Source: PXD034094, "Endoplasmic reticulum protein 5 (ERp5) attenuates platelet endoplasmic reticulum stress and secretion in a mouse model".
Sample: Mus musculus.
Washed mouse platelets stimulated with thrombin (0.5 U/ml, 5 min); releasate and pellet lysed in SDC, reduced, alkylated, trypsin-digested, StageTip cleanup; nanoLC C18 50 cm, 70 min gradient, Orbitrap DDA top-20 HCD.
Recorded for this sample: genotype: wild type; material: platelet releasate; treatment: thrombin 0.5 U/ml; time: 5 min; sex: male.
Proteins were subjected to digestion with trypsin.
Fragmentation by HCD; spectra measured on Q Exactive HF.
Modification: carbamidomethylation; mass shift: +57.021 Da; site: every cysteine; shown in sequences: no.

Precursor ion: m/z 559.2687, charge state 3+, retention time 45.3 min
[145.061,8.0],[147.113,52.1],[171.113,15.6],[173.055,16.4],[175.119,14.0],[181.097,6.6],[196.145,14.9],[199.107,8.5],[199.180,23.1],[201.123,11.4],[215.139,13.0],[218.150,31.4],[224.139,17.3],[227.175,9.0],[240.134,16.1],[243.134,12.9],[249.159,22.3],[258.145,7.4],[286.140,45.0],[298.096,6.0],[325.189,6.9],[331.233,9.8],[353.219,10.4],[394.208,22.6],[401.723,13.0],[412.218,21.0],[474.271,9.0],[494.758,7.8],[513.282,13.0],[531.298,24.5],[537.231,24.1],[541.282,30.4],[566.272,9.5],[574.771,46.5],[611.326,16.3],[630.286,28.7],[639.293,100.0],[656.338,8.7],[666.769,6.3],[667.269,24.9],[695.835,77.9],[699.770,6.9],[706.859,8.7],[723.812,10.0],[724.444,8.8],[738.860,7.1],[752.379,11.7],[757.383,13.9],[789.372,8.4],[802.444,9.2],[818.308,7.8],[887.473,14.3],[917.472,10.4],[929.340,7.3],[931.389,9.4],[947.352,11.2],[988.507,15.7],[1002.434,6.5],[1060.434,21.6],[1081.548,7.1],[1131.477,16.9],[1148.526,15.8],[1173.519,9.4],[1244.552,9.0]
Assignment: GDLLECADDRAELAK
Match probability: 99%
Mods: only the fixed ones
Formula: C68H114N20O27S
Precursor mass error: -2.4 ppm
Share of listed intensity explained: 52%
Cleavages seen: 10 of 14
Protein's organism: Mus musculus
Observed mass: 1674.784 Da
Specificity: one end was not made by the enzyme
What each peak is:
[145.061,8.0] a2+,[147.113,52.1] y1+,[171.113,15.6] unknown,[173.055,16.4] b2+,[175.119,14.0] unknown,[181.097,6.6] unknown,[196.145,14.9] unknown,[199.107,8.5] unknown,[199.180,23.1] int. LL-CO,[201.123,11.4] y2-NH3+,[215.139,13.0] int. LE-CO,[218.150,31.4] y2+,[224.139,17.3] unknown,[227.175,9.0] int. LL,[240.134,16.1] unknown,[243.134,12.9] int. LE,[249.159,22.3] unknown,[258.145,7.4] a3+,[286.140,45.0] b3+,[298.096,6.0] unknown,[325.189,6.9] unknown,[331.233,9.8] y3+,[353.219,10.4] unknown,[394.208,22.6] unknown,[401.723,13.0] y7++,[412.218,21.0] unknown,[474.271,9.0] unknown,[494.758,7.8] y9++,[513.282,13.0] unknown,[531.298,24.5] unknown,[537.231,24.1] unknown,[541.282,30.4] unknown,[566.272,9.5] unknown,[574.771,46.5] y10++,[611.326,16.3] unknown,[630.286,28.7] y11-H2O++,[639.293,100.0] y11++,[656.338,8.7] unknown,[666.769,6.3] unknown,[667.269,24.9] unknown,[695.835,77.9] y12++,[699.770,6.9] unknown,[706.859,8.7] unknown,[723.812,10.0] unknown,[724.444,8.8] unknown,[738.860,7.1] unknown,[752.379,11.7] y13++,[757.383,13.9] unknown,[789.372,8.4] unknown,[802.444,9.2] y7+,[818.308,7.8] unknown,[887.473,14.3] unknown,[917.472,10.4] y8+,[929.340,7.3] unknown,[931.389,9.4] unknown,[947.352,11.2] unknown,[988.507,15.7] y9+,[1002.434,6.5] unknown,[1060.434,21.6] unknown,[1081.548,7.1] unknown,[1131.477,16.9] unknown,[1148.526,15.8] y10+,[1173.519,9.4] unknown,[1244.552,9.0] unknown